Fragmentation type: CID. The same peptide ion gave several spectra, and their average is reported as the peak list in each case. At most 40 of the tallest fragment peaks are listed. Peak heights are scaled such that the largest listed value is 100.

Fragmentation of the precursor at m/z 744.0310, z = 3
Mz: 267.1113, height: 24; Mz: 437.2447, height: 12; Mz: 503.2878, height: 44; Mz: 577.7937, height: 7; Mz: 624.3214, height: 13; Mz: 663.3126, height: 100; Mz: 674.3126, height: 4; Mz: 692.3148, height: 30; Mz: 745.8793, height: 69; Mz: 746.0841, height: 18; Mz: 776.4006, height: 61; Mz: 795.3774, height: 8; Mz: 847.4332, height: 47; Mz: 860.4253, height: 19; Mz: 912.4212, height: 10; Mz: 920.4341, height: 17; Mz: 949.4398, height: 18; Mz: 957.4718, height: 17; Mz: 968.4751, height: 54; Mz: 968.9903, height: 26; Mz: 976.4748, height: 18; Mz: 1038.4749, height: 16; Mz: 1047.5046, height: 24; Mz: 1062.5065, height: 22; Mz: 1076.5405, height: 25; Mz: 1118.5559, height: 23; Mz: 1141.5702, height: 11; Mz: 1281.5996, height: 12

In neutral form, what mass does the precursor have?
With 1.00728 as the proton mass, (m/z − 1.00728) × 3 = 2229.071 Da.

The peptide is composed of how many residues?
19 amino acid residues.

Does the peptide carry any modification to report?
Yes, carbamidomethylation on C15.

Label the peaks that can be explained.
y4 at 503.2878 | y5 +C[+57.0215] at 663.3126 | y6 +L at 776.4006 | y7 +A at 847.4332 | y8 +E at 976.4748 | y9 +A at 1047.5046 | y10 +A at 1118.5559 | y11 +Y at 1281.5996 | y17++ at 968.4751 | b8 at 949.4398 | b12++ at 692.3148 | a2 at 267.1113 | int. LSHV at 437.2447 | y17++ isotope at 968.9903

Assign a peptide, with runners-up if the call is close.
1. MYAFLSHVYAAEALC[+57.0215]TLNR - confident, 99%

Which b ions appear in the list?
b8 and b12.

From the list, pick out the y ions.
y4, y5, y6, y7, y8, y9, y10, y11 and y17.

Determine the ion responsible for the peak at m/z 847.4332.
Identity of m/z 847.4332: y7 - the last 7 residues (ALCTLNR), charge 1+.

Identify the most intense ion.
The ion y5 accounts for m/z 663.3126: the last 5 residues (CTLNR), charge 1+.